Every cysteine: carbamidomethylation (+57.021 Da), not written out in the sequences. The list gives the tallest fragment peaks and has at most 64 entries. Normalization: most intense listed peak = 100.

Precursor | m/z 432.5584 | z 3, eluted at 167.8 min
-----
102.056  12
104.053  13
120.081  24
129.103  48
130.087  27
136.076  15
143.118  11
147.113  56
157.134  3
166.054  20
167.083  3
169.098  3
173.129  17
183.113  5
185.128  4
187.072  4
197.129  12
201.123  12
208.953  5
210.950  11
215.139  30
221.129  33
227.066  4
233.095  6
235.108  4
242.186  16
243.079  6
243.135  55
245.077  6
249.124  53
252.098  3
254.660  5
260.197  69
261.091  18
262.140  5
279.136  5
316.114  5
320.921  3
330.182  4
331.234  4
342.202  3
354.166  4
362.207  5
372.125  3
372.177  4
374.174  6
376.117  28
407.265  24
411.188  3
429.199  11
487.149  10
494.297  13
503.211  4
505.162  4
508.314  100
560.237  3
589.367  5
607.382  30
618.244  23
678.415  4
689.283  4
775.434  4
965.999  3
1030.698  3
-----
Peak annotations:
| m/z | ion |
|---|---|
| 147.113 | y1 |
| 260.197 | y2 |
| 407.265 | y3 |
| 508.314 | y4 |
| 254.660 | y4^2 |
| 607.382 | y5 |
| 678.415 | y6 |
| 243.135 | b2 |
| 374.174 | b3 |
| 618.244 | b5 |
| 689.283 | b6 |
| 129.103 | y1-H2O |
| 130.087 | y1-NH3 |
| 242.186 | y2-H2O |
| 589.367 | y5-H2O |
| 775.434 | y7-H2O |
| 215.139 | a2 |
| 173.129 | VT-CO internal |
| 183.113 | VT-H2O internal |
| 187.072 | DA internal |
| 201.123 | VT internal |
| 221.129 | TF-CO internal |
| 227.066 | ED-H2O internal |
| 233.095 | EM-CO internal |
| 243.079 | EM-H2O internal |
| 245.077 | ED internal |
| 249.124 | TF internal |
| 261.091 | EM internal |
| 316.114 | EDA internal |
| 362.207 | TFL internal |
| 376.117 | MED internal |
| 505.162 | EMED internal |
| 102.056 | imm. E |
| 104.053 | imm. M |
| 120.081 | imm. F |
Assignment: LEMEDAVTFLK [0.99]
Chemical formula: C58H94N12O19S
Theoretical neutral mass: 1294.6479 Da
Error: +4.2 ppm
Bond coverage: 8 of 10
Organism: Homo sapiens
Measured neutral mass: 1294.653 Da
Order not shown by the fragments: L1-E2, E4-D5

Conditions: Origin (species): Homo sapiens. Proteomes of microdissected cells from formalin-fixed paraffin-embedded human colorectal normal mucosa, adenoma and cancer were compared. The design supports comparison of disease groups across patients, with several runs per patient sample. Sample details: material: colorectal tissue, microdissected cells (FFPE); clinical group: adenoma. The peptides result from digestion with trypsin. Precursors were fragmented using HCD.